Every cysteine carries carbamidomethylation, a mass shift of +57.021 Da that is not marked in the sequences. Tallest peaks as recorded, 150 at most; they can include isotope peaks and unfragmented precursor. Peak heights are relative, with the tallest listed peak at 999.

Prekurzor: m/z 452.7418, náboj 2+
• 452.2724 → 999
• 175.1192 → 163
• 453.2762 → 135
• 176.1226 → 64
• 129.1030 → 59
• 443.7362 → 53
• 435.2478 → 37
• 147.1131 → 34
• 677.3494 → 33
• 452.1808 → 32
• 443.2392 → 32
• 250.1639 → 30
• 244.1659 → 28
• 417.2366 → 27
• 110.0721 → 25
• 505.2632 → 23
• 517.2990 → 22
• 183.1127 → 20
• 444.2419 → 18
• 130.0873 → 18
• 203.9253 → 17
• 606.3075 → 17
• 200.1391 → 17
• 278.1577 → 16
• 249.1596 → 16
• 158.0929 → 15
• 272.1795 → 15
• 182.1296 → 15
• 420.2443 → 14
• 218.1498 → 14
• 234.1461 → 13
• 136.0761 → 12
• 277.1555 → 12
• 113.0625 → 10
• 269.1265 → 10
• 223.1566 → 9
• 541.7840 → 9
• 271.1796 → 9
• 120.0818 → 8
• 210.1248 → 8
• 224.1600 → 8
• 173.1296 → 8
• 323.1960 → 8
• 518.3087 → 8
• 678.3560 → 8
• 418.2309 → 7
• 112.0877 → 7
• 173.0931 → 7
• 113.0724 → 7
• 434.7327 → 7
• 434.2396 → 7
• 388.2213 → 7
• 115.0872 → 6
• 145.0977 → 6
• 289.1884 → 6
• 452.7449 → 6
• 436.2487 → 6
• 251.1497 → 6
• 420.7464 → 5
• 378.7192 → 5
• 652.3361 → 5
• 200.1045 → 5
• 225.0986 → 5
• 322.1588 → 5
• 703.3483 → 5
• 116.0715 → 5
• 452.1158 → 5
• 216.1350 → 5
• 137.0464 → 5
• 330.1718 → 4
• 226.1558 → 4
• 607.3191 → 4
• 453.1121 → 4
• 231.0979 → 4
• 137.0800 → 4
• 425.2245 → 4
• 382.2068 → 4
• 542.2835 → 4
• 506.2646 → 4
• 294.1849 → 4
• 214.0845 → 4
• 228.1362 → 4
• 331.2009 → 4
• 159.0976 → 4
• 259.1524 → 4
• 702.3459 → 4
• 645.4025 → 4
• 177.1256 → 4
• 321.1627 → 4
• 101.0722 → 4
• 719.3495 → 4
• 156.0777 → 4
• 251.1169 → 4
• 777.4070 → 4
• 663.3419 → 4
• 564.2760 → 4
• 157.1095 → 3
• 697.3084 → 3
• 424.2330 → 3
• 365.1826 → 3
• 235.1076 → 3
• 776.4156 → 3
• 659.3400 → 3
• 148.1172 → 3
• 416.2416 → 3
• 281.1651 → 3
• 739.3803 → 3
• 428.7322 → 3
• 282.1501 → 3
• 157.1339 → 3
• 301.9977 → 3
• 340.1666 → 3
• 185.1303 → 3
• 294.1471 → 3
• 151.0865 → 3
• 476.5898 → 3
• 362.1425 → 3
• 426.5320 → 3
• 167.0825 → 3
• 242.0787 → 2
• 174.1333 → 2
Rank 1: QVATSSSPK
P(correct): 99%
PTMs: none | Bonds covered: 8 of 8 | From protein: Nascent polypeptide-associated complex subunit alpha, muscle-specific form (NACA, E9PAV3) | Location: 1483-1491 | Organism: Homo sapiens | Order taken from the database: none
Peak annotations: 147.1131 y1; 244.1659 y2; 331.2009 y3; 418.2309 y4; 505.2632 y5; 606.3075 y6; 677.3494 y7; 776.4156 y8; 228.1362 b2; 129.1030 y1-H2O; 130.0873 y1-NH3; 226.1558 y2-H2O; 659.3400 y7-H2O; 330.1718 y7-H2O²⁺; 210.1248 b2-H2O; 281.1651 b3-H2O; 282.1501 b3-NH3; 382.2068 b4-H2O; 101.0722 a1; 200.1391 a2; 271.1796 a3; 443.7362 precursor-H2O²⁺; 452.7449 precursor²⁺; 148.1172 y1 isotope; 444.2419 precursor-H2O²⁺ isotope; 506.2646 y5 isotope; 678.3560 y7 isotope

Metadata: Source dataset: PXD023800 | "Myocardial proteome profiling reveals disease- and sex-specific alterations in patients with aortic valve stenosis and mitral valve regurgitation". Derived from Homo sapiens. Sample details: run type: pooled QC; method: Q Exactive HF-X, label-free data-dependent acquisition, unfractionated. Peptides were generated by digestion with trypsin. Fragmentation was carried out by HCD.